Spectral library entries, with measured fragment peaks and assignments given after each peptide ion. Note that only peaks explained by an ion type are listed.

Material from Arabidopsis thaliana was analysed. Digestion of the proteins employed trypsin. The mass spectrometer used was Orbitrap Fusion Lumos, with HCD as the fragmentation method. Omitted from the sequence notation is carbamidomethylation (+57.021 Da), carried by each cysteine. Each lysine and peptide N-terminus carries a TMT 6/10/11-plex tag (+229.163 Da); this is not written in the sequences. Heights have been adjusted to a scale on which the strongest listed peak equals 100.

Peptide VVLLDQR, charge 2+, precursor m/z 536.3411
(112.0870,2) (imm(R-NH3)), (158.0924,2) (y1-NH3),
(175.1192,9) (y1), (230.1704,18) (whole tag),
(285.1676,4) (y2-H2O), (286.1508,7) (y2-NH3),
(301.2439,6) (a1), (303.1779,100) (y2),
(329.2393,16) (b1), (428.3077,16) (b2),
(527.3355,6) (parent-H2O²⁺), (541.3919,18) (b3),
(644.3711,2) (y5), (654.4755,9) (b4),
(743.4421,10) (y6), (769.5031,63) (b5)
Confidence: 99%

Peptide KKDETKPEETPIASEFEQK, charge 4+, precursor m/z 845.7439
(230.1704,82) (whole tag), (376.2766,80) (y1),
(487.3076,14) (y2-NH3), (504.3360,73) (y2),
(530.3615,39) (b3²⁺), (625.0595,33) (b8³⁺),
(633.3787,70) (y3), (639.3552,16) (y9²⁺),
(668.0739,36) (b9³⁺), (701.7556,77) (b10³⁺),
(771.8019,100) (b12³⁺), (780.4481,84) (y4),
(795.4816,69) (b13³⁺), (824.0417,18) (b6²⁺),
(824.4938,46) (b14³⁺), (841.2397,45) (parent-H2O⁴⁺),
(841.4913,70) (parent-NH3⁴⁺), (841.7380,54) (parent-NH3⁴⁺ M+1),
(867.5072,68) (b15³⁺), (909.4899,29) (y5),
(916.5280,24) (b16³⁺), (959.5497,20) (b17³⁺),
(996.5240,62) (y6), (1001.6044,31) (b9²⁺),
(1052.1307,39) (b10²⁺), (1067.5591,47) (y7),
(1192.7145,21) (b13²⁺), (1277.6990,20) (y9),
(1278.7000,21) (y9 M+1), (1300.7550,22) (b15²⁺)
Confidence: 99%